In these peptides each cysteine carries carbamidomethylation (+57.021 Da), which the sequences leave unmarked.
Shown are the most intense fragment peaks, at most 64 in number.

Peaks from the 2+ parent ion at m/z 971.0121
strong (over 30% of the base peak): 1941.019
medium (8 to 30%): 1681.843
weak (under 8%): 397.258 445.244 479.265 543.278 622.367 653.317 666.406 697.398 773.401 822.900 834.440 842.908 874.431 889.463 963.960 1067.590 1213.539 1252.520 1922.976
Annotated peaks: 397.258 y3; 697.398 y6; 1067.590 y9; 874.431 b7; 1681.843 b14; 889.463 b15-17^2; 1941.019 precursor
Ranked matches: {"LRPQTYDLQESNVHLK": "90%"}
Modifications: none | Molecular formula: C85H137N25O27 | Error: -1.0 ppm | Bond coverage: 4 of 15 | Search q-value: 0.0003 | From protein: Septin-8 (Septin8, Q8CHH9) | Taxon: Mus musculus

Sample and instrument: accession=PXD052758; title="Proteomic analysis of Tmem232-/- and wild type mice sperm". Species: Mus musculus. Experimental condition: material: sperm from caudal epididymis; time: 8 weeks old; multiplexed genotypes: Tmem232 knockout and wild type. enzyme=trypsin. What were the spectra measured on? timsTOF Pro. Peaks come from MaxQuant's processed lists, in which most multiply charged fragments are given as 1+.